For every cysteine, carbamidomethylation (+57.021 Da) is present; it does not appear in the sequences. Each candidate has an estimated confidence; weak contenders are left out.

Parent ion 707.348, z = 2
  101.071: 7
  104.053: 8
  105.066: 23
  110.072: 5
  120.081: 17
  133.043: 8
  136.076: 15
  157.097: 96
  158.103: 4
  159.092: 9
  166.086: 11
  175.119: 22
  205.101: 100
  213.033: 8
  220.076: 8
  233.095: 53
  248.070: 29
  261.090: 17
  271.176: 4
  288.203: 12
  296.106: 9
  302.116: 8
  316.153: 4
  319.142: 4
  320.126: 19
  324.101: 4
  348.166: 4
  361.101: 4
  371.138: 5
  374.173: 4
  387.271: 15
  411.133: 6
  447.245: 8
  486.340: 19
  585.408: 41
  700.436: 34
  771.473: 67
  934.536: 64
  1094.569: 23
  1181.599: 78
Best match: TMSCYADVVVLR [99%]
Elemental formula: C60H100N16O19S2
Share of listed intensity explained: 74%
Bonds covered: 10 of 11
Protein: Multifunctional protein CAD (CAD, P27708)
Position in protein: 2013-2024
Organism: Homo sapiens
Order taken from the database: T1-M2
Annotation: imm M (104.05) | imm C(cam) (133.04) | imm Y (136.08) | y1 (175.12) | a2 (205.10) | internal-SC-CO (220.08) | b2 (233.10) | internal-SC (248.07) | y2-NH3 (271.18) | y2 (288.20) | internal-CY-CO (296.11) | b3-H2O (302.12) | b3 (320.13) | internal-CY (324.10) | y3 (387.27) | internal-SCY (411.13) | y4 (486.34) | y5 (585.41) | y6 (700.44) | y7 (771.47) | y8 (934.54) | y9 (1094.57) | y10 (1181.60)

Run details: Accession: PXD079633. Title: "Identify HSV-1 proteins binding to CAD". The sample was taken from Homo sapiens. The sample: strain: HEK293T; material: cell lysate; genotype: overexpression of Flag-tagged CAD; treatment: HSV-1 infection. Cleavage enzyme: trypsin. The instrument in this experiment was Q Exactive; ions were fragmented by HCD.